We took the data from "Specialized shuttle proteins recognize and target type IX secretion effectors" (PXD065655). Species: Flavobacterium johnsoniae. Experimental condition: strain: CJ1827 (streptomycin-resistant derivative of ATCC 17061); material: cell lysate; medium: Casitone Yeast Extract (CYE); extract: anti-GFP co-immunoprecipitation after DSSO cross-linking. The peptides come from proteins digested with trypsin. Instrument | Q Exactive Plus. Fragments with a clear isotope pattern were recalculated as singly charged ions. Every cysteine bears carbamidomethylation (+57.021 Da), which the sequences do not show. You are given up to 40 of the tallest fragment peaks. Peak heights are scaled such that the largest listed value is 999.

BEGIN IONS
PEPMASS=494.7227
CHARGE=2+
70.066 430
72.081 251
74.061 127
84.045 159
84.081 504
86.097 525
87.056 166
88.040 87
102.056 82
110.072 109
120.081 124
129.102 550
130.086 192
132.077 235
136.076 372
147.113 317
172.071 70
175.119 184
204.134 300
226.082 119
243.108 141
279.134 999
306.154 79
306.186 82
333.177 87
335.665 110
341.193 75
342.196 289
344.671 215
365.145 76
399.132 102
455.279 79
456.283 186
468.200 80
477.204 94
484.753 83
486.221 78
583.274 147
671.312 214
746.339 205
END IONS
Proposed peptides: {"NQYSYEGK": "99%"}
Mods: none; Molecular formula: C43H61N11O16; Calculated monoisotopic mass: 987.4298 Da; Precursor error: +1.1 ppm; Intensity explained: 40%; Bonds covered: 5 of 7; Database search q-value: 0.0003; Source protein: Candidate beta-xylosidase Glycoside hydrolase family 3 (Fjoh_3883, A5FD26); Order not fixed by the main ion series: N1-Q2, S4-Y5
Matched peaks: 84.05 imm E-H2O | 84.08 imm K-NH3 | 87.06 a1 | 102.06 imm E | 129.10 y1-H2O | 130.09 y1-NH3 | 136.08 imm Y | 147.11 y1 | 204.13 y2 | 226.08 b2-NH3 | 243.11 b2 | 333.18 y3 | 583.27 y5 | 746.34 y6